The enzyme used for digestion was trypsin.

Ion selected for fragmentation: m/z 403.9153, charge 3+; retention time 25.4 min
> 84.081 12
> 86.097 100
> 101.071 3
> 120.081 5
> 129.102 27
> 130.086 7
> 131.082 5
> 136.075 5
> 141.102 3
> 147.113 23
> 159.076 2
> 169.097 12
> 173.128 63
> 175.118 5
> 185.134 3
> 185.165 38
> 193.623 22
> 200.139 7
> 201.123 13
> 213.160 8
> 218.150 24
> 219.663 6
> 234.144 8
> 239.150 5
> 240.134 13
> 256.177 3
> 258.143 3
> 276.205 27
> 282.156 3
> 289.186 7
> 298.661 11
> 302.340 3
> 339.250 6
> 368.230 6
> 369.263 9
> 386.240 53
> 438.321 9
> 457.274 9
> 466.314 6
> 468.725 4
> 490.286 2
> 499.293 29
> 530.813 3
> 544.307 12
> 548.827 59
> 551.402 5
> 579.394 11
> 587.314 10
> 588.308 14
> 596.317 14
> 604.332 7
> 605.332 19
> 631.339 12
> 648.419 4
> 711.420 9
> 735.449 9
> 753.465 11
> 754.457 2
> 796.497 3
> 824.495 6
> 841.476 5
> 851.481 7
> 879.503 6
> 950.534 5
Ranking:
1) IVRPISSAPAAK (99%)
Formula: C54H96N16O15
Explained intensity: 70%
Bonds covered: 11 of 11
Peak labels: 84.081 = imm K-NH3 | 86.097 = imm L/I | 129.102 = y1-H2O | 130.086 = y1-NH3 | 131.082 = internal SA-CO | 141.102 = internal AP-CO | 147.113 = y1 | 159.076 = internal SA | 169.097 = internal AP | 185.134 = b3^2+ | 185.165 = a2 | 193.623 = y4^2+ | 200.139 = y2-H2O | 201.123 = y2-NH3 | 213.160 = b2 | 218.150 = y2 | 240.134 = internal APA | 256.177 = internal VR | 289.186 = y3 | 368.230 = b7-H2O^2+ | 369.263 = b3 | 386.240 = y4 | 438.321 = a4 | 457.274 = y5 | 466.314 = b4 | 490.286 = y10-H2O^2+ | 499.293 = y10^2+ | 544.307 = y6 | 548.827 = y11^2+ | 551.402 = a5 | 579.394 = b5 | 631.339 = y7 | 648.419 = b6-H2O | 735.449 = b7-H2O | 753.465 = b7 | 824.495 = b8 | 841.476 = y9